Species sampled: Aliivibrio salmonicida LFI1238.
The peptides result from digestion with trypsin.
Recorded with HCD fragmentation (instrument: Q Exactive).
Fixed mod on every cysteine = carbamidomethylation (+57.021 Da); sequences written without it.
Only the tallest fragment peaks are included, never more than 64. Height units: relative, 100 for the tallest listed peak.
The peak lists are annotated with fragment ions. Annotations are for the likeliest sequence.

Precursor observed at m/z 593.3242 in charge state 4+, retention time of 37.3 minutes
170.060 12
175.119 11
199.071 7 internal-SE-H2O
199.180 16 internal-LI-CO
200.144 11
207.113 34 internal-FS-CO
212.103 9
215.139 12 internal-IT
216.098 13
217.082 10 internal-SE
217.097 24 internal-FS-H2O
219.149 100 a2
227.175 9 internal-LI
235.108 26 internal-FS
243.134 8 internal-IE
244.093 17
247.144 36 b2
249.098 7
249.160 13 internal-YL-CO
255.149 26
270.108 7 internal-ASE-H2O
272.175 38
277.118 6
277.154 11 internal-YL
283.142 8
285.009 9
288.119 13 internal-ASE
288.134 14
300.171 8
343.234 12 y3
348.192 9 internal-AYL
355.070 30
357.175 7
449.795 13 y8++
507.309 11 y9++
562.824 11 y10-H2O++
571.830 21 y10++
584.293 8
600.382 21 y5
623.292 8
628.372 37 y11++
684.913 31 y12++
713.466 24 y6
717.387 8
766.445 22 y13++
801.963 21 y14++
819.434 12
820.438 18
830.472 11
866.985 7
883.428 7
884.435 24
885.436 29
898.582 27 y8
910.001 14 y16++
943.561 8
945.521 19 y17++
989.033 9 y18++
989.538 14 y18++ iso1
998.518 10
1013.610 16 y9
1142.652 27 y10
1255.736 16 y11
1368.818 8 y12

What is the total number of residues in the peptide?
It has 21 residues.

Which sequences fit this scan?
FVFSASEAYLIEDGKITRPVK
Confidence: 0.99

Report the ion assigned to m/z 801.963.
m/z 801.963 is due to y14++, that is, the last 14 residues (AYLIEDGKITRPVK), charge 2+.

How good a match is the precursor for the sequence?
We calculate m/z 593.3231, so the error is +1.9 ppm.

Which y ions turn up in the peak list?
y3, y5, y6, y8, y9, y10, y11, y12, y13, y14, y16, y17 and y18.

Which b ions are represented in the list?
b2.